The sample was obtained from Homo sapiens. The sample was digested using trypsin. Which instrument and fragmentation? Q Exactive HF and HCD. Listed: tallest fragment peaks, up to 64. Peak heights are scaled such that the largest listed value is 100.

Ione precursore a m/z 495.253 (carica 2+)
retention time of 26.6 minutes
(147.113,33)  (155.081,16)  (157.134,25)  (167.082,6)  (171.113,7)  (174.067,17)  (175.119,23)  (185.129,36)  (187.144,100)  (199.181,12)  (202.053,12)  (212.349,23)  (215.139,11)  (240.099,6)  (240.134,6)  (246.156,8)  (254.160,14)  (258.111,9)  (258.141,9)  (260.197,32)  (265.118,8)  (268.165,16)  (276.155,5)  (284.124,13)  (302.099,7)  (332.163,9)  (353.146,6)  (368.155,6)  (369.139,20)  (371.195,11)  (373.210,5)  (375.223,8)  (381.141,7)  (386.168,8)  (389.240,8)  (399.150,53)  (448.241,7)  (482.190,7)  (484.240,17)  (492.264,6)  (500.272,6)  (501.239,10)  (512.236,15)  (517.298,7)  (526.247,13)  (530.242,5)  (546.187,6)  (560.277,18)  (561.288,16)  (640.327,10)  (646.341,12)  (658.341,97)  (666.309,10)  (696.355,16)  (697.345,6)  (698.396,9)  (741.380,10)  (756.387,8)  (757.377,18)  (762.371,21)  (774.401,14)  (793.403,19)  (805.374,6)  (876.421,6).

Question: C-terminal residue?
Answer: Lysine (K).

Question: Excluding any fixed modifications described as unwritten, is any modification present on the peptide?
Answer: Yes, this peptide has oxidation on M3.

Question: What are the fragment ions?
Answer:
- y6, 658.341
- internal-PGED, 399.150
- b2, 185.129
- y1, 147.113
- y2, 260.197
- a2, 157.134
- b3-CH4SO, 268.165
- y5, 561.288
- internal-PGEDL, 512.236
- internal-PGE, 284.124
- y7-CH4SO, 741.380
- b7-CH4SO, 666.309
- y6-H2O, 640.327
- b3, 332.163
- y3, 375.223
- internal-GED, 302.099
- y8, 876.421
- y7, 805.374

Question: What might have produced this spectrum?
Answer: LAM[+15.9949]PGEDLK
Chance of being right: 0.99

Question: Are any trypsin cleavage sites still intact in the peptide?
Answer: No site was missed.

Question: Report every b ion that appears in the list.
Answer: b2 and b3.

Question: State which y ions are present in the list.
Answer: y1, y2, y3, y5, y6, y7 and y8.

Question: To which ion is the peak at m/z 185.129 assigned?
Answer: What appears at m/z 185.129 is b2, namely the first 2 residues (LA), charge 1+.